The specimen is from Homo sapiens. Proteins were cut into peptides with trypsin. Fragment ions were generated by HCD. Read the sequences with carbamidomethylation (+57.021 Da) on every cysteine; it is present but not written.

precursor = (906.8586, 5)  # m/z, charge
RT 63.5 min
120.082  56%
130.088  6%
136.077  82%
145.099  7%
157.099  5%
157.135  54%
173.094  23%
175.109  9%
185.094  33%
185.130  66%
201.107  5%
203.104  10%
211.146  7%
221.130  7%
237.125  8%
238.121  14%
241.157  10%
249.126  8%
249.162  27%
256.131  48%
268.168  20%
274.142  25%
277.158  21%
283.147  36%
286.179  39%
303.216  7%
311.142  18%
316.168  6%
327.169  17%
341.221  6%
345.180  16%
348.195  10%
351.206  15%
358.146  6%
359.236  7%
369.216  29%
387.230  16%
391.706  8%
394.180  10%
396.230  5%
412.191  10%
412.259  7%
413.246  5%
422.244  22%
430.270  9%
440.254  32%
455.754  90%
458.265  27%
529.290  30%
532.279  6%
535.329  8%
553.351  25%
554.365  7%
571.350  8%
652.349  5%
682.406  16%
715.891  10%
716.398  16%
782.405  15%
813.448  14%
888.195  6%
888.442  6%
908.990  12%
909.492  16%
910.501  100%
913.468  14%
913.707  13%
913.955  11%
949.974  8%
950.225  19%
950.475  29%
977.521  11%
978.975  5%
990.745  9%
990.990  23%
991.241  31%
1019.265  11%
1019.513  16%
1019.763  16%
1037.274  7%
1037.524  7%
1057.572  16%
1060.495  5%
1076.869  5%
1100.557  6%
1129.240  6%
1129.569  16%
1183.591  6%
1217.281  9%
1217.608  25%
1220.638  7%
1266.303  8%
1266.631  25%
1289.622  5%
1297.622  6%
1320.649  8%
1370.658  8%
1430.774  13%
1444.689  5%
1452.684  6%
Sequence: LATTALYFTYSALEEEMERNKDHPAFAPLYFPMELHRK 99%
Modifications: none | Chemical formula: C208H309N51O59S2 | Calculated monoisotopic mass: 4529.2188 Da | Cleavages seen: 17 of 37 | Protein's organism: Homo sapiens | Precursor neutral mass: 4529.257 Da
Matched peaks: y(2) = 303.216 | y(5) = 682.406 | y(6) = 813.448 | y(7) = 910.501 | y(7)(2+) = 455.754 | y(8) = 1057.572 | y(8)(2+) = 529.290 | y(9) = 1220.638 | y(11) = 1430.774 | y(11)(2+) = 715.891 | y(15)(2+) = 908.990 | y(16)(2+) = 977.521 | y(28)(3+) = 1129.240 | y(29)(3+) = 1183.591 | y(31)(3+) = 1266.303 | y(32)(3+) = 1320.649 | b(2) = 185.130 | b(3) = 286.179 | b(4) = 387.230 | b(5) = 458.265 | b(6) = 571.350 | y(1)-NH3 = 130.088 | b(3)-H2O = 268.168 | b(4)-H2O = 369.216 | b(5)-H2O = 440.254 | b(7)-H2O = 716.398 | a(2) = 157.135 | a(4) = 359.236 | a(5) = 430.270 | int(AT-CO) = 145.099 | int(AT) = 173.094 | int(TT-CO) = 175.109 | int(TT-H2O) = 185.094 | int(TT) = 203.104 | int(PL) = 211.146 | int(FT-CO) = 221.130 | int(FT) = 249.126 | int(LY-CO) = 249.162 | int(ATT-H2O) = 256.131 | int(ATT) = 274.142 | int(LY) = 277.158 | int(YF-CO) = 283.147 | int(YF) = 311.142 | int(PAF) = 316.168 | int(ATTA) = 345.180 | int(ALY) = 348.195 | int(PME) = 358.146 | int(YFT-H2O) = 394.180 | int(YFT) = 412.191 | immonium F = 120.082 | immonium Y = 136.077 | y(15)(2+)+i = 909.492 | y(28)(3+)+i = 1129.569 | y(31)(3+)+i = 1266.631